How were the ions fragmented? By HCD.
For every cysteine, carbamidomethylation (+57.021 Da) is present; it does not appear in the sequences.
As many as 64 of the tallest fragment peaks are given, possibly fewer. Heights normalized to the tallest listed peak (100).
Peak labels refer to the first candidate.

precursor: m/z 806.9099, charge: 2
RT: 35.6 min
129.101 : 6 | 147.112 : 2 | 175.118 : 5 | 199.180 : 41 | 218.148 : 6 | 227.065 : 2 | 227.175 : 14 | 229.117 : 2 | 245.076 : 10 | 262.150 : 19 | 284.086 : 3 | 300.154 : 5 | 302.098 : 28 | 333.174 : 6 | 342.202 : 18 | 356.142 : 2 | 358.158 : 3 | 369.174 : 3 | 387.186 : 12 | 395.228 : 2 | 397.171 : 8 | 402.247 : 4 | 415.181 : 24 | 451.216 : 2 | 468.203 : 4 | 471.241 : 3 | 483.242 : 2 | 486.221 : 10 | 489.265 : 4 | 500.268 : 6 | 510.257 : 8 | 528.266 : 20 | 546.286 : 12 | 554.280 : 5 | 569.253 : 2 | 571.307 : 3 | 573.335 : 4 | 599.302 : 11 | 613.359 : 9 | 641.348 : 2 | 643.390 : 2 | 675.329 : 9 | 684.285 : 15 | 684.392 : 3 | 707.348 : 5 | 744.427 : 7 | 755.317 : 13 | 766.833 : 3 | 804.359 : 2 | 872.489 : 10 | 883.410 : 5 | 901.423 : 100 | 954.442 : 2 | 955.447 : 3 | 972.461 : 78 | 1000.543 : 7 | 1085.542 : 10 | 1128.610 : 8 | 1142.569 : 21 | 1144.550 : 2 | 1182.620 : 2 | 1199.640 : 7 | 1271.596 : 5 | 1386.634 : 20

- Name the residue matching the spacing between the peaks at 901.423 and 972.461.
  A gap of 71.038 fits alanine (A), residue mass 71.037.

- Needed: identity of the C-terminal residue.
  Lysine (K).

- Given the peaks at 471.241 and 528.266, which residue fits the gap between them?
  For a gap of 57.025, the match is glycine (G), with residue mass 57.021.

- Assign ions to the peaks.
  129.101	y(1)-H2O
147.112	y(1)
199.180	a(2)
218.148	y(2)
227.065	DE-H2O internal
227.175	b(2)
229.117	ID internal
245.076	DE internal
284.086	DEG-H2O internal
300.154	EGI internal
302.098	DEG internal
333.174	y(3)
342.202	b(3)
356.142	PEE internal
358.158	IDE internal
415.181	IDEG internal
451.216	y(9)++
471.241	b(4)
489.265	y(5)
500.268	a(5)
510.257	b(5)-H2O
528.266	b(5)
546.286	y(6)
569.253	PEEGGV internal
641.348	b(6)
675.329	y(7)
883.410	y(9)-H2O
901.423	y(9)
954.442	y(10)-H2O
972.461	y(10)
1085.542	y(11)
1142.569	y(12)
1271.596	y(13)
1386.634	y(14)

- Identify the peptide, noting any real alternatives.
  - LIDEGIAPEEGGVDAK | 0.99

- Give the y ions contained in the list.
  y1, y2, y3, y5, y6, y7, y9, y10, y11, y12, y13 and y14.